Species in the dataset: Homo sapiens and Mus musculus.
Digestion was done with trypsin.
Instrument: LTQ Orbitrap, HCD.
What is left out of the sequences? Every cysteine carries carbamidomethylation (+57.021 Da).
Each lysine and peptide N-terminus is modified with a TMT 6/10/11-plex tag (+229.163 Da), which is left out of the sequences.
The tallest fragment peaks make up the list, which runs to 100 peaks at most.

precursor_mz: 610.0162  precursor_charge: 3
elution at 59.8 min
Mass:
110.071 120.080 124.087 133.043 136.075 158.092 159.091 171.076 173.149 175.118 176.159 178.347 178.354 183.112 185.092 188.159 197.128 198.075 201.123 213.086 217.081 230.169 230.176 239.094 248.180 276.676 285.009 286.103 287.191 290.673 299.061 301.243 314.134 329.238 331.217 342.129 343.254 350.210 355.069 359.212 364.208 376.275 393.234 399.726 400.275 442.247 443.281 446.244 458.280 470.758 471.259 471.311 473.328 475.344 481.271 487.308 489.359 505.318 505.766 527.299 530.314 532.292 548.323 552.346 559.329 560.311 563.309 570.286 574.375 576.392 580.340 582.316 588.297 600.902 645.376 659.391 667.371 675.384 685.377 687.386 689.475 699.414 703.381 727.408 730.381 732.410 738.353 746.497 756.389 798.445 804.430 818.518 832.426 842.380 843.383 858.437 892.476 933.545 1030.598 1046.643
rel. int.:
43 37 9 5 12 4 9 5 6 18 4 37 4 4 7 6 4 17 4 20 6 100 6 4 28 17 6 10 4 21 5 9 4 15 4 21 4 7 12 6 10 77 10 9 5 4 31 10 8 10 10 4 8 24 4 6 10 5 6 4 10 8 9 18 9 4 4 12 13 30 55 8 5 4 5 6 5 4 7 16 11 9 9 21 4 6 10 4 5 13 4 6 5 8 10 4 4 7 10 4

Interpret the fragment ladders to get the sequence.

The 3+ precursor at m/z 610.0162 corresponds to a neutral mass of 1827.027 Da.

y ladder from the C-terminus, baseline water + proton = 19.018:
y1 376.275: +357.257 = K(+229.16)
y2 475.344: +99.069 = V
y3 576.392: +101.048 = T
y4 689.475: +113.083 = L/I
y5 818.518: +129.043 = E
y6 933.545: +115.027 = D
y7 1030.598: +97.053 = P
What remains between the final y ion and the whole peptide (MH+)? 797.44 = an unread stretch

b series, reading in from the N-terminus, initial value a proton (1.007):
b1 329.238: +328.231 = V with the terminal +229.16
b2 443.281: +114.043 = N
b3 580.340: +137.059 = H
b4 727.408: +147.068 = F
b5 798.445: +71.037 = A

It matches VNHFAPDELTVK, which is 1827.030 Da by calculation. The ladders do not distinguish L from I.

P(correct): 0.99
Fragment annotation: immonium H at 110.071, immonium F at 120.080, cleaved tag at 230.169, b3++ at 290.673, a1+ at 301.243, b1+ at 329.238, PDE internal at 342.129, b4++ at 364.208, y1+ at 376.275, b5++ at 399.726, b2+ at 443.281, y2+ at 475.344, b7++ at 505.766, a3+ at 552.346, b3-NH3+ at 563.309, b8++ at 570.286, y3+ at 576.392, b3+ at 580.340, y4+ at 689.475, a4+ at 699.414, b4+ at 727.408, b5+ at 798.445, y5+ at 818.518, y6+ at 933.545, y7+ at 1030.598